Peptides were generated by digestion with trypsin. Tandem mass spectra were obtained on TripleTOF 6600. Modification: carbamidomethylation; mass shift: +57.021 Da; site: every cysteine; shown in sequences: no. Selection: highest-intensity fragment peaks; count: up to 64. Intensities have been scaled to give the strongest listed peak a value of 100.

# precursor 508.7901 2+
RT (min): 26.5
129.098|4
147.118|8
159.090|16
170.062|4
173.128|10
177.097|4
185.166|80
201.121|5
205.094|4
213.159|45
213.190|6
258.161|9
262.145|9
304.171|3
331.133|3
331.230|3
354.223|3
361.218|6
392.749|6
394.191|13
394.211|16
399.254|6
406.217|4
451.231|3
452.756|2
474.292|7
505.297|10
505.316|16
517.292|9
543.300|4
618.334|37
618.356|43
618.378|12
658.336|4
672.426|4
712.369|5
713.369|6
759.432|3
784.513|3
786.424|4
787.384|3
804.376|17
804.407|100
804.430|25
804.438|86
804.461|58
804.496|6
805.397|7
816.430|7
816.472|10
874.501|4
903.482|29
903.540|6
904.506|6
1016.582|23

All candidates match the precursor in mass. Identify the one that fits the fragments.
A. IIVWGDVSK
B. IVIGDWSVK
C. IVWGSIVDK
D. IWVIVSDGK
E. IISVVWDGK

Answer: C (IVWGSIVDK). A count of matched b and y ions gives 2 for A, 4 for B, 10 for C, 4 for D and 2 for E.

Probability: 99%
Assigned peaks:
mz,ion
147.118,y1
159.090,W immonium
185.166,a2
213.159,b2
262.145,y2
361.218,y3
394.211,y7-NH3^2
399.254,b3
474.292,y4
543.300,b5
618.356,y6
786.424,y7-H2O
787.384,y7-NH3
804.430,y7
903.482,y8
1016.582,precursor